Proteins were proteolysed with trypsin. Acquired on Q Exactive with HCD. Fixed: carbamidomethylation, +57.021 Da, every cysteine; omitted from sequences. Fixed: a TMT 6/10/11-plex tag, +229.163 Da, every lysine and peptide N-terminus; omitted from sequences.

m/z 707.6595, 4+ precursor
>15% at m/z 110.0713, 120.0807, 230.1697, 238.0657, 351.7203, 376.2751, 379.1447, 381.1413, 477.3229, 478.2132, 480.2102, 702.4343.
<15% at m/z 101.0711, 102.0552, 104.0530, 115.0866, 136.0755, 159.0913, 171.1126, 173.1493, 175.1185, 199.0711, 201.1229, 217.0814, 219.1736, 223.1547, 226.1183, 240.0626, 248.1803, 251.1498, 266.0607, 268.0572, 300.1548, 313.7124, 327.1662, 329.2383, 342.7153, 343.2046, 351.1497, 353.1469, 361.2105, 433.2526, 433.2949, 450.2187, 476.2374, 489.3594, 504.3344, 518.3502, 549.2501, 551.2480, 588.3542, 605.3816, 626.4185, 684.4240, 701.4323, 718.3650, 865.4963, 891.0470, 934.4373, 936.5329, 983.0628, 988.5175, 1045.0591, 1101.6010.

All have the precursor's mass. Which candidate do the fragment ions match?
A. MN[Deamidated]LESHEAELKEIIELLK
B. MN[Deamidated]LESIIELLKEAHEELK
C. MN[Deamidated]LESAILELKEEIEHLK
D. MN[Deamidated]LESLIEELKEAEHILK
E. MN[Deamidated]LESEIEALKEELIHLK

Choice E (MN[Deamidated]LESEIEALKEELIHLK).

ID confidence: 98%
Fragment matches:
- y1 +K, 376.28
- y2 +L, 489.36
- y3 +H, 626.42
- y3++, 313.71
- y11++, 891.05
- b1 +M, 361.21
- b2 +N[Deamidated], 476.24
- b4 +LE, 718.37
- b6 +SE, 934.44
- b13++, 988.52
- b14++ +L, 1045.06
- b15++ +I, 1101.60
- immonium E, 102.06
- immonium M, 104.05
- immonium H, 110.07
- whole tag, 230.17